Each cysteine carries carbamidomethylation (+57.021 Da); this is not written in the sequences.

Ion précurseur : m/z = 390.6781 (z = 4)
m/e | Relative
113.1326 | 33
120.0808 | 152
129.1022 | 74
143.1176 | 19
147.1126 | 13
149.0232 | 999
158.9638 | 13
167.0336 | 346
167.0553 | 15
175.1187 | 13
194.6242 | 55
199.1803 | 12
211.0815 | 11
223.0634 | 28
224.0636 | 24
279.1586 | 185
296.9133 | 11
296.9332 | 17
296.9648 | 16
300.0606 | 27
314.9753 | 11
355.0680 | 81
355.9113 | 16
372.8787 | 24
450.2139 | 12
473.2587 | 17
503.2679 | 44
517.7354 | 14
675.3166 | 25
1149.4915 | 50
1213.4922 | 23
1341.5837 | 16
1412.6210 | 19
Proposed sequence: FAKDM[Oxidation]FEGDDGRR (very likely, 90%)
Molecular formula: C65H98N20O23S
Calculated mass: 1558.6834 Da
Precursor error: -0.1 ppm
Explained intensity: 16%
Cleavages seen: 7 of 12
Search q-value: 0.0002
Protein match: Putative sensor protein (NVIE_001930, A0A060HLB0)
Location: 199-211
Organism: Nitrososphaera viennensis
Precursor neutral mass: 1558.683 Da
Residues whose order the peaks leave open: D4-E7, G8-D9, G11-R12
Labelled peaks:
imm. F	120.0808
y3++	194.6242
y10-CH4SO	1149.4915
y4	503.2679
y6	675.3166
y10	1213.4922
y12	1412.6210
y11	1341.5837
y1	175.1187

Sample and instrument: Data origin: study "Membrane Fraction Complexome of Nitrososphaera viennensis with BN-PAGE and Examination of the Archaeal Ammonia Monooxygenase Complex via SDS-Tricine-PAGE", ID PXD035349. The sample was taken from Nitrososphaera viennensis EN76. The study characterises the membrane protein complexes of the ammonia-oxidizing archaeon Nitrososphaera viennensis to determine the subunit composition of the ammonia monooxygenase (AMO) complex. Membrane proteins from bioreactor-grown cells were separated by blue native PAGE, and gel bands were analysed by proteomics. The main AMO band was further resolved by SDS-Tricine-PAGE, and an AmoC band was digested with trypsin, chymotrypsin or GluC to distinguish AmoC homologs. The sample: strain: EN76; material: membrane fraction; medium: freshwater medium with ammonium chloride and pyruvate; setting: continuous bioreactor culture; extract: n-dodecyl-beta-D-maltoside solubilised membrane proteins, gel bands. Digestion enzyme: trypsin. What were the spectra measured on? Q Exactive HF. Peaks come from MaxQuant's processed lists, in which most multiply charged fragments are given as 1+.